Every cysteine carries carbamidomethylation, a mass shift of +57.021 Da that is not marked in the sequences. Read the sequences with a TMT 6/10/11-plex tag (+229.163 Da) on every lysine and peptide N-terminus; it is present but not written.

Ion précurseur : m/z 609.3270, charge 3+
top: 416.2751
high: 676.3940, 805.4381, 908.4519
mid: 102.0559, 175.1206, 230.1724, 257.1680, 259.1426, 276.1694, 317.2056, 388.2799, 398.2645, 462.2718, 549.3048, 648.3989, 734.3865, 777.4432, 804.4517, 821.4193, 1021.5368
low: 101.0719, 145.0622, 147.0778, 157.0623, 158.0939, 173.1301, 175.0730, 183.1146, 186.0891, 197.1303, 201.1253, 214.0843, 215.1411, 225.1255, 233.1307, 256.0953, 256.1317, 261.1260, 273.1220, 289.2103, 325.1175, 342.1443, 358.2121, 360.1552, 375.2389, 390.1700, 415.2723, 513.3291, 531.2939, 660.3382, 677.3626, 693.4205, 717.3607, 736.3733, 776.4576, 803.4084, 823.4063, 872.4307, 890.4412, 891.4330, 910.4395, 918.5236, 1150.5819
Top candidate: SVPYQ(+0.98)LSSGQSSVTR
Confidence: confident, 99%
Formula: C75[13C]4H129N20[15N]O28
Monoisotopic mass: 1824.9420 Da
Mass error: +9.4 ppm
Intensity explained: 91%
Protein match: Putative cell wall binding repeat 2-containing protein (Dhaf_4483, B8FWI6)
Residues: 689-703
Species: Desulfitobacterium hafniense
Measured neutral mass: 1824.959 Da
Peak labels: y1 +R = 175.1206, y2 +T = 276.1694, y3 +V = 375.2389, y4 +S = 462.2718, y5 +S = 549.3048, y6 +Q = 677.3626, y7 +G = 734.3865, y8 +S = 821.4193, y9 +S = 908.4519, y10 +L = 1021.5368, y11 +Q(+0.98) = 1150.5819, b1 +S = 317.2056, b2 +V = 416.2751, b3 +P = 513.3291, b4 +Y = 676.3940, b5 +Q(+0.98) = 805.4381, b6 +L = 918.5236, y1-17 = 158.0939, y2-17 = 259.1426, y3-17 = 358.2121, y5-18 = 531.2939, y6-17 = 660.3382, y7-17 = 717.3607, y8-18 = 803.4084, y9-18 = 890.4412, y9-17 = 891.4330, b2-18 = 398.2645, a1 = 289.2103, a2 = 388.2799, a4 = 648.3989, a5 = 777.4432, int(SG) = 145.0622, int(SS-28) = 147.0778, int(SS-18) = 157.0623, int(LS-28) = 173.1301, int(SS) = 175.0730, int(LS-18) = 183.1146, int(GQ) = 186.0891, int(VP) = 197.1303, int(LS) = 201.1253, int(PY-28) = 233.1307, int(PY) = 261.1260, int(SGQ) = 273.1220, int(SSGQ) = 360.1552, int(PYQ(+0.98)) = 390.1700, Q immonium = 101.0719, tag ion = 230.1724

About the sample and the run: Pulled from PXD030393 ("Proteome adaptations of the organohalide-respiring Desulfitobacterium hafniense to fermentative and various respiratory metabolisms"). Organism: Desulfitobacterium hafniense DCB-2. Conditions of this sample: strain: DCB-2; material: cells; extract: OFF-Gel peptide fraction; fraction: 12. Proteins were proteolysed with trypsin. MS/MS on Orbitrap Fusion Lumos, fragmentation by HCD.